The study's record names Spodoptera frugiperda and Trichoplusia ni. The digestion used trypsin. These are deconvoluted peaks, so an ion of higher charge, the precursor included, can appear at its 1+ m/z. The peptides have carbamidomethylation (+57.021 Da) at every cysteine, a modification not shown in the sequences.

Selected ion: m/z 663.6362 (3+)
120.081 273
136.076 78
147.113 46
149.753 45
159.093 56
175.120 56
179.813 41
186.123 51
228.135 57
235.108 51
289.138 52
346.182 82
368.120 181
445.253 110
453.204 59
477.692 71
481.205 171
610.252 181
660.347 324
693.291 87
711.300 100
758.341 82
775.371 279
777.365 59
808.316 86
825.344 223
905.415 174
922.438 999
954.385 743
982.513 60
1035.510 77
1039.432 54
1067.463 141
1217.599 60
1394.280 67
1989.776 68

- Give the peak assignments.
  y1 +R: 175.12
y3 +NG: 346.18
y4 +V: 445.25
y6 +NT: 660.35
y7 +D: 775.37
y8 +F: 922.44
y9 +I: 1035.51
b3 +DHD: 368.12
b4 +I: 481.21
b5 +E: 610.25
b6 +T: 711.30
b7 +N: 825.34
b8 +E: 954.39
b8++: 477.69
b9 +I: 1067.46
y7-NH3: 758.34
y8-NH3: 905.42
y8-NH3++: 453.20
b6-H2O: 693.29
b7-NH3: 808.32
imm F: 120.08

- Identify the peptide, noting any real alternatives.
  {"DHDIETNEIFDNTVNGR": "confident, 99%"}

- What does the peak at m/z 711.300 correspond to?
  mz=711.300; ion=b6; description=the first 6 residues (DHDIET), charge 1+

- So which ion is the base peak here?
  The m/z 922.438 peak is y8, meaning the last 8 residues (FDNTVNGR), charge 1+.

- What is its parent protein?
  Pulmonary surfactant-associated protein B (LOC113497828, A0A7E5VYH6, Trichoplusia ni), residues 776 to 792.